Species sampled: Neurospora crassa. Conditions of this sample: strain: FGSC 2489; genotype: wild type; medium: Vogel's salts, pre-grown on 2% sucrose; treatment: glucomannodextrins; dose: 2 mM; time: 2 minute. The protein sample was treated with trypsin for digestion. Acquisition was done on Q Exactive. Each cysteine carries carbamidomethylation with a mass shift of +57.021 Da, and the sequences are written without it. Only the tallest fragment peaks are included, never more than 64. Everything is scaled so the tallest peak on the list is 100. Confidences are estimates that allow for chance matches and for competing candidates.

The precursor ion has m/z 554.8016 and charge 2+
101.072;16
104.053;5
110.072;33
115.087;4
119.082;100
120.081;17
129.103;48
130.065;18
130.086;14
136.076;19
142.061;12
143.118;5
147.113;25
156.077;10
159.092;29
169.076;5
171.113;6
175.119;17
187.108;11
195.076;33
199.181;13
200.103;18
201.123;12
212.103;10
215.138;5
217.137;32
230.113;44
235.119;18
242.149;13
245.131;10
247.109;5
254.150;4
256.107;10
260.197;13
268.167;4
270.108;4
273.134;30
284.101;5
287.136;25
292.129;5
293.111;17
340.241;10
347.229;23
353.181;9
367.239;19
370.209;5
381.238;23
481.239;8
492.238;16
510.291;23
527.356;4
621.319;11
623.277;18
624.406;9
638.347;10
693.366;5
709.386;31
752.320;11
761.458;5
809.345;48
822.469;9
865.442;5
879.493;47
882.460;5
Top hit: TQGLAQYSIK (99%)
Elemental formula: C49H81N13O16
Monoisotopic mass: 1107.5924 Da
Precursor error: -3.4 ppm
Cleavages seen: 8 of 9
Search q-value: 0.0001
Source protein: T-complex protein 1 subunit theta (NCU07567, Q7S1Y6)
Location: 430-439
Organism: Neurospora crassa
Observed mass: 1107.589 Da
Fragment ions:
101.072;16 (imm(Q))
104.053;5 (unknown)
110.072;33 (unknown)
115.087;4 (unknown)
119.082;100 (unknown)
120.081;17 (unknown)
129.103;48 (y1-H2O)
130.065;18 (unknown)
130.086;14 (y1-NH3)
136.076;19 (imm(Y))
142.061;12 (unknown)
143.118;5 (unknown)
147.113;25 (y1)
156.077;10 (unknown)
159.092;29 (unknown)
169.076;5 (unknown)
171.113;6 (unknown)
175.119;17 (unknown)
187.108;11 (unknown)
195.076;33 (unknown)
199.181;13 (unknown)
200.103;18 (unknown)
201.123;12 (unknown)
212.103;10 (b2-H2O)
215.138;5 (unknown)
217.137;32 (unknown)
230.113;44 (b2)
235.119;18 (unknown)
242.149;13 (int GLA)
245.131;10 (unknown)
247.109;5 (unknown)
254.150;4 (unknown)
256.107;10 (unknown)
260.197;13 (y2)
268.167;4 (unknown)
270.108;4 (b3-NH3)
273.134;30 (unknown)
284.101;5 (unknown)
287.136;25 (b3)
292.129;5 (unknown)
293.111;17 (unknown)
340.241;10 (unknown)
347.229;23 (y3)
353.181;9 (unknown)
367.239;19 (unknown)
370.209;5 (int QGLA)
381.238;23 (unknown)
481.239;8 (unknown)
492.238;16 (unknown)
510.291;23 (y4)
527.356;4 (unknown)
621.319;11 (y5-NH3)
623.277;18 (unknown)
624.406;9 (unknown)
638.347;10 (y5)
693.366;5 (unknown)
709.386;31 (y6)
752.320;11 (unknown)
761.458;5 (unknown)
809.345;48 (unknown)
822.469;9 (y7)
865.442;5 (unknown)
879.493;47 (y8)
882.460;5 (unknown)